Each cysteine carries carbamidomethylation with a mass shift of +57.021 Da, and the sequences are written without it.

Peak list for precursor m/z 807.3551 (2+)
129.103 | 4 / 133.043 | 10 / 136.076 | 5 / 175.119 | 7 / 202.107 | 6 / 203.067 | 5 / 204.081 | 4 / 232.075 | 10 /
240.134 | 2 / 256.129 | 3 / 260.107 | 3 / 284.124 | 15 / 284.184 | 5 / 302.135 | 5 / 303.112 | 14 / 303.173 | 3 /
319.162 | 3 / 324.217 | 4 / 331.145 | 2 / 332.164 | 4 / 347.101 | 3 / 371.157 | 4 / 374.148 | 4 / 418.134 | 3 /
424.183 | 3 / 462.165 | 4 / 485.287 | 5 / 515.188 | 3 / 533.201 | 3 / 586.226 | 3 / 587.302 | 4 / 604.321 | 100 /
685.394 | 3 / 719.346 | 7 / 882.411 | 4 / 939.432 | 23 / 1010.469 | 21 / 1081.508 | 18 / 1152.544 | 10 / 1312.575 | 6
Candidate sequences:
1. DSVCAAAGYDPGFQR [confident, 99%]
Theoretical neutral mass: 1612.6940 Da
Error: +1.0 ppm
Share of listed intensity explained: 83%
Backbone bonds with an ion: 10 of 14
Species: Ectocarpus siliculosus
Observed mass: 1612.696 Da
Order taken from the database: D1-S2, P11-Q14
Annotated peaks: 133.04 C(cam) immonium, 136.08 Y immonium, 175.12 y1, 203.07 b2, 204.08 int CA-CO, 232.08 int CA, 260.11 int VC, 284.12 b3-H2O, 302.14 b3, 303.11 int CAA, 331.15 int VCA, 374.15 int CAAA, 462.17 b4, 515.19 b5-H2O, 533.20 b5, 586.23 b6-H2O, 604.32 y5, 719.35 y6, 882.41 y7, 939.43 y8, 1010.47 y9, 1081.51 y10, 1152.54 y11, 1312.58 y12

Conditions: Sample source (organism): Ectocarpus siliculosus. The sample: strain: Ec32; material: histones from isolated nuclei; extract: acid-extracted histones, SDS-PAGE gel band, protease digest. Cleaved with trypsin. Which instrument and fragmentation? Q Exactive HF-X and HCD.